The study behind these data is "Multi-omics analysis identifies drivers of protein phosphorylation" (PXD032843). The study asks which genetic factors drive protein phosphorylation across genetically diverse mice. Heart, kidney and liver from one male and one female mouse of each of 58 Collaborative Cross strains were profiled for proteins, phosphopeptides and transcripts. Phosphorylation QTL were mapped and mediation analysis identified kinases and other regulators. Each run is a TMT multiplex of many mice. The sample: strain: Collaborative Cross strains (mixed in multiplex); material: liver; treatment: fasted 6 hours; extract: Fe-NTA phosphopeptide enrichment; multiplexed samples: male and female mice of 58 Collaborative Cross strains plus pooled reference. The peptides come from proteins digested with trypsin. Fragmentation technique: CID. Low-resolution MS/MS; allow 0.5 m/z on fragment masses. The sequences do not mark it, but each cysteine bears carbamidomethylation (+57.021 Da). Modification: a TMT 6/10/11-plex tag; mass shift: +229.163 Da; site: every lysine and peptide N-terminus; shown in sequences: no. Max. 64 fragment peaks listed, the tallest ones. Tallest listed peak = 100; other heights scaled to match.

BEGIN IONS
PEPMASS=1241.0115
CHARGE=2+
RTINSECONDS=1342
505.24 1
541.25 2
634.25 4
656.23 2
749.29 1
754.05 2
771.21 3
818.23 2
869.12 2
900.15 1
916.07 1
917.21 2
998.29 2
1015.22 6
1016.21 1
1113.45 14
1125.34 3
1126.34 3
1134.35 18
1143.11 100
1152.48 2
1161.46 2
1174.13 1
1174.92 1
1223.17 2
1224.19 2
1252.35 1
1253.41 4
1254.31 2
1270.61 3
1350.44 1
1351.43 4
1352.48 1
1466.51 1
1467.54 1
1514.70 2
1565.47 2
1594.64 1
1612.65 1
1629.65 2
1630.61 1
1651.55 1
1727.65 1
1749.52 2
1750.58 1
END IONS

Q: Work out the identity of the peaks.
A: y_3 +EEK 634.25; b_4 754.05; b_5 +D 869.12; b_7 +ED 1113.45; b_11 1565.47; y_5-H3PO4 818.23; y_6-H3PO4 917.21; y_7-H2O 1125.34; y_9-H3PO4 1270.61; y_9-NH3 1351.43; y_11-H3PO4 1514.70; y_12-H3PO4 1629.65; b_3-H3PO4 541.25; b_4-H3PO4 656.23; b_5-H3PO4 771.21; b_6-H3PO4 900.15; b_8-H2O 1223.17; b_11-H3PO4 1467.54; b_13-H3PO4 1749.52; y_7 or b_8-H3PO4 1143.11; y_9-NH3 iso1 1352.48; y_12-H3PO4 iso1 1630.61; b_13-H3PO4 iso1 1750.58

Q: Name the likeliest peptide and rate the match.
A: QNS(ph)DDEDQPQVS(ph)DEEK (confident)

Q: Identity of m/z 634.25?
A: The peak at m/z 634.25 is assigned to y_3, which represents the last 3 residues (EEK), charge 1+.

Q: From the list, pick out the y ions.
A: y3.

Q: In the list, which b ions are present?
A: b4, b5, b7 and b11.

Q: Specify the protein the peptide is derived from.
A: RNA polymerase-associated protein LEO1 (Leo1, Q5XJE5), residues 228 to 243.